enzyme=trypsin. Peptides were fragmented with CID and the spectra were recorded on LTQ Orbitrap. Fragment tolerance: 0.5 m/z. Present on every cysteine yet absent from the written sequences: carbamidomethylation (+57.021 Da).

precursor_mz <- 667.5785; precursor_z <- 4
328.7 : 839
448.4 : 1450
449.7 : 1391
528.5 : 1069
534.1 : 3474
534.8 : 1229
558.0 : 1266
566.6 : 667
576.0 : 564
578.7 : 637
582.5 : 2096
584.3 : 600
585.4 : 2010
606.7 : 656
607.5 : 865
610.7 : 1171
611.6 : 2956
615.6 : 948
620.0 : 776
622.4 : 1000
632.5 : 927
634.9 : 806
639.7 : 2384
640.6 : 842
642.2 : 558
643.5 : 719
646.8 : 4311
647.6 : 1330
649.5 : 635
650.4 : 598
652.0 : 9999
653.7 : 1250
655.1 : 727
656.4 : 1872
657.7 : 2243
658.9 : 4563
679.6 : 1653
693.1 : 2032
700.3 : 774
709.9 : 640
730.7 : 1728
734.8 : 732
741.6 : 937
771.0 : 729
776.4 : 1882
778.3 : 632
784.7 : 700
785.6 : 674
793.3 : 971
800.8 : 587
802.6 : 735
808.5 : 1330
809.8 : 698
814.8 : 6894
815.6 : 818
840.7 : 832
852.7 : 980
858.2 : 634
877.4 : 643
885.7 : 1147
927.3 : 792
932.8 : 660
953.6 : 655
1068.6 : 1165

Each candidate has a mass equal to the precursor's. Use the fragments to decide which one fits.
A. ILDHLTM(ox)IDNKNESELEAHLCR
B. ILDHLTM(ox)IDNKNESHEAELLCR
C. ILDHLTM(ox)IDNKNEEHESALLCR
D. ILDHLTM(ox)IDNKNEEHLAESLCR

The answer is A, ILDHLTM(ox)IDNKNESELEAHLCR. b and y ions with a match: 23 for A, 17 for B, 21 for C and 19 for D.

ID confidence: high
Annotated peaks: 448.4: y3 | 585.4: y4 | 656.4: y5 | 328.7: y5 2+ | 558.0: y9 2+ | 679.6: y11 2+ | 534.1: y13 3+ | 858.2: y14 2+ | 693.1: y17 3+ | 730.7: y18 3+ | 776.4: y19 3+ | 814.8: y20 3+ | 953.6: b8 | 1068.6: b9 | 534.8: b9 2+ | 885.7: b15 2+ | 646.8: b11-H2O 2+